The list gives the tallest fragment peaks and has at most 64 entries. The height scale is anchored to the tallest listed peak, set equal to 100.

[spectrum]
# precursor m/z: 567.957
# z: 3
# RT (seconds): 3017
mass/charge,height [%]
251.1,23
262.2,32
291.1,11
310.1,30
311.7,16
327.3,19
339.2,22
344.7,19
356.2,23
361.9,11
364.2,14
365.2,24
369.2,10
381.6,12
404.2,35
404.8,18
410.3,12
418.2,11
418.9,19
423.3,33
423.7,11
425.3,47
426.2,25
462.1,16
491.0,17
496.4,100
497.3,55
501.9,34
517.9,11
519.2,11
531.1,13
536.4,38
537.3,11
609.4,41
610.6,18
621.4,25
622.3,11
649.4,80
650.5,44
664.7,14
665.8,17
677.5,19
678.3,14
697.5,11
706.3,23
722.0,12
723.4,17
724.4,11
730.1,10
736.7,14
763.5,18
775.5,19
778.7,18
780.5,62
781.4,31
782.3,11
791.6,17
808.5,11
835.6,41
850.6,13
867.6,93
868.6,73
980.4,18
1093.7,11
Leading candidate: LLHGDLWSGNIAYDK
Certainty: 99%
Modifications: none
Backbone bonds with an ion: 10 of 14
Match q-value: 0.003
Neutral mass: 1700.849 Da
Peptide ends: one end was not made by the enzyme
Stretches of unproven order: L1-D5
Marked peaks:
- 496.4: y4
- 867.6: y8
- 649.4: b6
- 780.5: y7
- 425.3: y3
- 650.5: b6 M+1
- 609.4: y5
- 835.6: b7
- 536.4: b5
- 262.2: y2
- 781.4: y7 M+1
- 621.4: a6
- 610.6: y5 M+1
- 778.7: b14^2
- 723.4: y6
- 462.1: b8^2
- 1093.7: b10
- 537.3: b5 M+1

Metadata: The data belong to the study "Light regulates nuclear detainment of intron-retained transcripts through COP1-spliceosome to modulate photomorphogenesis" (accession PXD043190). Source species: Arabidopsis thaliana. Sample details: genotype: DCS4 overexpression (Flag tag); treatment: immunoprecipitation bait DCS4 (Flag tag). Protein digestion was performed with trypsin. Mass spectrometer Orbitrap Fusion, fragmentation HCD. Fragment m/z values are accurate only to about 0.5.